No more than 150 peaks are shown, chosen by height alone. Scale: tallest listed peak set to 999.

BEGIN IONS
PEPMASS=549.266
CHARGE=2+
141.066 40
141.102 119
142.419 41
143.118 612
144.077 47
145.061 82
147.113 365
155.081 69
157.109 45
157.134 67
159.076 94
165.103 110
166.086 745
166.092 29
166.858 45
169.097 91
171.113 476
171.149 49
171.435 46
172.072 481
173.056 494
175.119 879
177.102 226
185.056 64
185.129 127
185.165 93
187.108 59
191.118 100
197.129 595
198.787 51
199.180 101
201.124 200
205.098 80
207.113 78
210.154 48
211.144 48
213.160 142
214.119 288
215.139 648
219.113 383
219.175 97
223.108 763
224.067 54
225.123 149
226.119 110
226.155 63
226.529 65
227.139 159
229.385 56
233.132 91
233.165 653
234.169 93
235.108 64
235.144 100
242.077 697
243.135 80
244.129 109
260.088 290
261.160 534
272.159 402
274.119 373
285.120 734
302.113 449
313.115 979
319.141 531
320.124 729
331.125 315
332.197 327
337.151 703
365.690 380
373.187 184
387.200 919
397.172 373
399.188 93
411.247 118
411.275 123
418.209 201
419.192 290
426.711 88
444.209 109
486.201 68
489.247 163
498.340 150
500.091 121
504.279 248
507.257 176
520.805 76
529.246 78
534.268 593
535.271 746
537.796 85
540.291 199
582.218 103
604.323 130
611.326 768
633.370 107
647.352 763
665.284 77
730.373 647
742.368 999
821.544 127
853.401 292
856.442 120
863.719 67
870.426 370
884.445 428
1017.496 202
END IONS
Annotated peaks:
145.061	a2
166.086	y1
173.056	b2
205.098	y2-H2O
223.108	y2
242.077	b3-H2O
260.088	b3
272.159	int(SAL)
313.115	b4-H2O
319.141	y3-H2O
320.124	y3-NH3
331.125	b4
332.197	int(ALF)
337.151	y3
418.209	y4-H2O
419.192	y4-NH3
444.209	b5
507.257	y5
Best hit: GDSALFAVNGF
Match probability: 0.99
Mods: none | Chemical formula: C50H72N12O16 | Calculated monoisotopic mass: 1096.5189 Da | Explained intensity: 27% | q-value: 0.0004

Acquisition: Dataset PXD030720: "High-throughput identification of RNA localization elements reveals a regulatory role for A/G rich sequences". Source organism: Mus musculus. The study identifies RNA sequence elements in mouse 3′ UTRs that direct transcripts to neurites, using a massively parallel reporter assay in neuronal cell lines. Proteins binding the identified localization elements were found by pull-down with desthiobiotinylated RNA probes from lysates of differentiated CAD or N2a cells, followed by LC-MS/MS. Conditions of this sample: material: RNA pull-down eluate from differentiated neuronal cell lysate; extract: desthiobiotinylated RNA affinity purification. Protease used: trypsin. MS used: Q Exactive HF. Multiply charged fragments may be listed at their singly charged m/z, since the data were charge-deconvoluted.